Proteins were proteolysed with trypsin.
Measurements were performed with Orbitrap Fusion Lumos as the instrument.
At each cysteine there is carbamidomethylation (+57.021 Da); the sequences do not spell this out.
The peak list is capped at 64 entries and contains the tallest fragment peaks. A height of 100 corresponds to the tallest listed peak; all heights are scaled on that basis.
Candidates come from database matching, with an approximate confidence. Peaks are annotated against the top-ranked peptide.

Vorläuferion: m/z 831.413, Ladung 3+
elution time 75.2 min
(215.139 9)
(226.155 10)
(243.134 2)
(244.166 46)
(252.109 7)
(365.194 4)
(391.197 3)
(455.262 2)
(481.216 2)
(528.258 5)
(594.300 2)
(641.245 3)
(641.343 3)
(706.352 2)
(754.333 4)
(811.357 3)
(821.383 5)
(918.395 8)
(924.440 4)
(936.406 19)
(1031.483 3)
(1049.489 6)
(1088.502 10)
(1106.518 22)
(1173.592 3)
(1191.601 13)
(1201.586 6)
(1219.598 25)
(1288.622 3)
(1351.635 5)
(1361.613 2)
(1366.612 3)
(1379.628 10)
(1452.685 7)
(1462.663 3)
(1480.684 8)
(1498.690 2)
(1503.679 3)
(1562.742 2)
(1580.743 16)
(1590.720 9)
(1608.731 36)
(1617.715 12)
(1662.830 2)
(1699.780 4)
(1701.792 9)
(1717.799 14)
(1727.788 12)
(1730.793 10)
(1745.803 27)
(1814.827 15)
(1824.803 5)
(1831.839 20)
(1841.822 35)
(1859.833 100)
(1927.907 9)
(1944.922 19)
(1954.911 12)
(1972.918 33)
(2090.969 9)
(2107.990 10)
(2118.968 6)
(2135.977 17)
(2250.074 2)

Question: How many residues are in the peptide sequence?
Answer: The peptide has 21 residues.

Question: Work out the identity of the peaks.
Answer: 244.17: y2 +PK | 243.13: b2 +EL | 706.35: b6 | 821.38: b7 +D | 936.41: b8 +D | 1049.49: b9 +I | 1106.52: b10 +G | 1219.60: b11 +L | 1379.63: b12 +C | 1480.68: b13 +T | 1608.73: b14 +Q | 1745.80: b15 +H | 1859.83: b16 +N | 1972.92: b17 +I | 2135.98: b18 +Y | 226.16: y2-H2O | 1173.59: y20-NH3 2+ | 918.40: b8-H2O | 1031.48: b9-H2O | 1088.50: b10-H2O | 1201.59: b11-H2O | 1361.61: b12-H2O | 1462.66: b13-H2O | 1590.72: b14-H2O | 1727.79: b15-H2O | 1841.82: b16-H2O | 1954.91: b17-H2O | 2118.97: b18-NH3 | 215.14: a2 | 1191.60: a11 | 1351.64: a12 | 1452.69: a13 | 1580.74: a14 | 1717.80: a15 | 1831.84: a16 | 1944.92: a17 | 2107.99: a18 | 252.11: internal-HN | 365.19: internal-HNI | 391.20: internal-NIY | 481.22: internal-TQHN | 528.26: internal-HNIY

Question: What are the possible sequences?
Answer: ELSGYRDDIGLCTQHNIYIPK
Certainty: 0.99
Not ruled out: none

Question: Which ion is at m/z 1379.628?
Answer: Peak m/z 1379.628 -> b12: the first 12 residues (ELSGYRDDIGLC), charge 1+.

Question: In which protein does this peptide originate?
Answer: ABC transporter domain-containing protein (g.20062, A0A1B6F927, Cuerna arida), residues 571 to 591.

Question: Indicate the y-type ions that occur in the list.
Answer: y2.

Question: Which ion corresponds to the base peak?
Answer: m/z 1859.833 corresponds to b16, i.e. the first 16 residues (ELSGYRDDIGLCTQHN), charge 1+.